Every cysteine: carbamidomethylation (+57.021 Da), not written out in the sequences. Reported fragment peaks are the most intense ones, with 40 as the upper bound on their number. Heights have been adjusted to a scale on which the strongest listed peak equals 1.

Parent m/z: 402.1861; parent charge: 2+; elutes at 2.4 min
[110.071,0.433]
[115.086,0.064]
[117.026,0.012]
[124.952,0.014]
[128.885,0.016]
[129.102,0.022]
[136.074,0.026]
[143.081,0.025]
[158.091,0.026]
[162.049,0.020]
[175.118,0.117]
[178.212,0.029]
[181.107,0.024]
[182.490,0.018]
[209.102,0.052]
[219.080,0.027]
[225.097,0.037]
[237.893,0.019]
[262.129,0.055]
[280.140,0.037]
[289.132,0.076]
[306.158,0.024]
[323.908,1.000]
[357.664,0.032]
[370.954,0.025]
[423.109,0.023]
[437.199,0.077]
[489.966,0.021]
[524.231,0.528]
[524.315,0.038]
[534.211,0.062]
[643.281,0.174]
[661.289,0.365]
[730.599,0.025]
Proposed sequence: AAHSMMR 0.99
Matched peaks:
[110.071,0.433] immonium H
[115.086,0.064] a2
[117.026,0.012] none
[124.952,0.014] none
[128.885,0.016] none
[129.102,0.022] none
[136.074,0.026] none
[143.081,0.025] b2
[158.091,0.026] y1-17
[162.049,0.020] none
[175.118,0.117] y1
[178.212,0.029] none
[181.107,0.024] internal AH-28
[182.490,0.018] none
[209.102,0.052] internal AH
[219.080,0.027] internal SM
[225.097,0.037] internal HS
[237.893,0.019] none
[262.129,0.055] b3-18
[280.140,0.037] b3
[289.132,0.076] y2-17
[306.158,0.024] y2
[323.908,1.000] none
[357.664,0.032] y6-18^2+
[370.954,0.025] none
[423.109,0.023] none
[437.199,0.077] y3
[489.966,0.021] none
[524.231,0.528] y4
[524.315,0.038] none
[534.211,0.062] none
[643.281,0.174] y5-18
[661.289,0.365] y5
[730.599,0.025] none

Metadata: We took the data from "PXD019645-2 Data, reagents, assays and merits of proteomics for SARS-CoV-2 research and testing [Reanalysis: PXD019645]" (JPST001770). The proteins were cleaved with trypsin. Analysis was carried out on Orbitrap Fusion Lumos.